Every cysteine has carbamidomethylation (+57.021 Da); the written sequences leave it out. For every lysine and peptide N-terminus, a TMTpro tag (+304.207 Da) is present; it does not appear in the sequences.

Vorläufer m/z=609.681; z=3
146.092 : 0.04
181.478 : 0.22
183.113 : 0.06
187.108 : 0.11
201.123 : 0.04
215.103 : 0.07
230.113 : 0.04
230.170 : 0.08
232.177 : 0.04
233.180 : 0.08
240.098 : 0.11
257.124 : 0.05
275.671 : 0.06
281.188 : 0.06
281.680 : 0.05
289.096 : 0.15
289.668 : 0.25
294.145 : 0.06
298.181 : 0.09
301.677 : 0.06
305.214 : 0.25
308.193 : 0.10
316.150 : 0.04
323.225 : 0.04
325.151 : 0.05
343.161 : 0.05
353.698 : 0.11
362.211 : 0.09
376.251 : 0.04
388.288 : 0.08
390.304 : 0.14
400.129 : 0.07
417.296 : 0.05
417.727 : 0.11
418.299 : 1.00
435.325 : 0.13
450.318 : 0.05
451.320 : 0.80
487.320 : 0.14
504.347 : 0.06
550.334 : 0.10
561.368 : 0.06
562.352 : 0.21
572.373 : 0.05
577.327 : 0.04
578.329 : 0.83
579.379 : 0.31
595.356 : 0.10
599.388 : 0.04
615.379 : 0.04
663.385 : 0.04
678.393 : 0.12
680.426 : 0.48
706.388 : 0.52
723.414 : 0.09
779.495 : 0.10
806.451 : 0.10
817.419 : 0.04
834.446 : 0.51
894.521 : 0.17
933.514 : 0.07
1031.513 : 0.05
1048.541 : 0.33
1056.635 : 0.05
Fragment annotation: 451.320 is y(1) +K, 579.379 is y(2) +Q, 680.426 is y(3) +T, 779.495 is y(4) +V, 894.521 is y(5) +D, 418.299 is b(1) +L, 578.329 is b(2) +C, 706.388 is b(3) +Q, 834.446 is b(4) +Q, 933.514 is b(5) +V, 1048.541 is b(6) +D, 561.368 is y(2)-H2O, 562.352 is y(2)-NH3, 281.680 is y(2)-NH3²⁺, 817.419 is b(4)-NH3, 1031.513 is b(6)-NH3, 390.304 is a(1), 550.334 is a(2), 678.393 is a(3), 806.451 is a(4), 183.113 is int. VT-H2O, 187.108 is int. VD-CO, 201.123 is int. VT, 215.103 is int. VD, 230.113 is int. TQ, 257.124 is int. QQ, 289.096 is int. CQ, 316.150 is int. DVT, 343.161 is int. QVD, 305.214 is cleaved tag
Best hit: LCQQVDVTQK - 0.99
Modifications: only the fixed ones
Chemical formula: C66[13C]14H137N17[15N]4O24S
Theoretical neutral mass: 1826.0217 Da
Explained intensity: 72%
Bonds covered: 9 of 9
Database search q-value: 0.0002
Precursor neutral mass: 1826.021 Da

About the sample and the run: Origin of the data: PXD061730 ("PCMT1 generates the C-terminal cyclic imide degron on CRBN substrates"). The study covers Homo sapiens and Mus musculus. The sample was digested using trypsin. Measured on Orbitrap Eclipse (HCD).